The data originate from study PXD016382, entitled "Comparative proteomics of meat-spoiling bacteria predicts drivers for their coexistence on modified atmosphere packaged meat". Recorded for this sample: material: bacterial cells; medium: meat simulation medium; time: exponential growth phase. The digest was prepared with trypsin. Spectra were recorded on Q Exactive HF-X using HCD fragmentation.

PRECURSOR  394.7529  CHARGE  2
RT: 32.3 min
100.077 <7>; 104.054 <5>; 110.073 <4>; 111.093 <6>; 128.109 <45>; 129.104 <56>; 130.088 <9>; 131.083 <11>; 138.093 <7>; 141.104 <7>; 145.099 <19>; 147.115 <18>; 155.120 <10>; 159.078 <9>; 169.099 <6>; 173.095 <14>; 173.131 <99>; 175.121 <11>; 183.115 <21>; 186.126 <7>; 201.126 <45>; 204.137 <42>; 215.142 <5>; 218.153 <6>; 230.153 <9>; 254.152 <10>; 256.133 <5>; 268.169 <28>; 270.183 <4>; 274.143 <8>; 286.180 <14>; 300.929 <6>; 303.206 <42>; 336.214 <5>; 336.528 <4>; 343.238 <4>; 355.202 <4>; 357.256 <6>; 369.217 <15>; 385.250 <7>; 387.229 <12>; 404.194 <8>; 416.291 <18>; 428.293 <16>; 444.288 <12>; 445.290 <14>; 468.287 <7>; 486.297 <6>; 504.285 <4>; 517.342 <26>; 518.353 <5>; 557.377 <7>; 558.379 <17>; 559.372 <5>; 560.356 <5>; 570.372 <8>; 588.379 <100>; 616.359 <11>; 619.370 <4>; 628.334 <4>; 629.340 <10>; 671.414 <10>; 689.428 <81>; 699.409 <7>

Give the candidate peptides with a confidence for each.
  VTATLVGK (99%)

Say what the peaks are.
147.115 = y1, 204.137 = y2, 303.206 = y3, 416.291 = y4, 517.342 = y5, 588.379 = y6, 689.428 = y7, 201.126 = b2, 486.297 = b5, 129.104 = y1-H2O, 130.088 = y1-NH3, 186.126 = y2-H2O, 286.180 = y3-NH3, 570.372 = y6-H2O, 671.414 = y7-H2O, 336.214 = y7-H2O++, 183.115 = b2-H2O, 254.152 = b3-H2O, 355.202 = b4-H2O, 468.287 = b5-H2O, 173.131 = a2, 145.099 = internal TA-CO, 173.095 = internal TA, 215.142 = internal TL, 256.133 = internal TAT-H2O, 270.183 = internal LVG, 274.143 = internal TAT, 385.250 = internal ATLV, 387.229 = internal TATL

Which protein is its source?
Trypsin-like peptidase domain-containing protein (KII88_08475, A0AB35G195, Leuconostoc gelidum), residues 125 to 132; it is shared, with other genes numbering 1.

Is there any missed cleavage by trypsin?
Missed cleavages: none.

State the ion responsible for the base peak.
Ion: y6. m/z: 588.379. Corresponds to the last 6 residues (ATLVGK), charge 1+.

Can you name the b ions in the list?
b2 and b5.